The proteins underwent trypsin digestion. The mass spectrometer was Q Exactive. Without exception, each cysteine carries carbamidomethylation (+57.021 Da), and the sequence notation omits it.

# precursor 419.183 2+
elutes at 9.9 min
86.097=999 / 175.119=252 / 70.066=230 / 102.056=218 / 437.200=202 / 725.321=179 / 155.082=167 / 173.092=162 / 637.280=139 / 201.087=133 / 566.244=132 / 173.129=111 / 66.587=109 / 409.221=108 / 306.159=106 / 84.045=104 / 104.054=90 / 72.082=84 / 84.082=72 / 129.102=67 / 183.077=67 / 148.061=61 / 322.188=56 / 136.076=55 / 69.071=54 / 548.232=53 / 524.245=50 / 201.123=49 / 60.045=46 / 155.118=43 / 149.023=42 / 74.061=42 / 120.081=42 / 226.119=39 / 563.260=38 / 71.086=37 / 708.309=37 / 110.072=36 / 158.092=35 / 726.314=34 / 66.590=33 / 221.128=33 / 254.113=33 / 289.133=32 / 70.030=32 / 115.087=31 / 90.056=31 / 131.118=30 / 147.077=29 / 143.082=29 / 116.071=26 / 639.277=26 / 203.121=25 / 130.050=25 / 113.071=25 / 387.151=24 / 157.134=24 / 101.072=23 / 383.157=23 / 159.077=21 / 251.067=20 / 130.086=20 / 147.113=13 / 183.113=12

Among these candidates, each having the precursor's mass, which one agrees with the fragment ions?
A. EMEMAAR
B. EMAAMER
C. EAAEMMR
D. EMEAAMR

C, EAAEMMR.

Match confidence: 0.99
Matched peaks:
84.045: Imm-E-H2O
102.056: a1
104.054: Imm-M
158.092: y1-NH3
173.092: a2
175.119: y1
183.077: b2-H2O
201.087: b2
254.113: b3-H2O
289.133: y2-NH3
306.159: y2
383.157: b4-H2O
437.200: y3
548.232: y4-H2O
566.244: y4
637.280: y5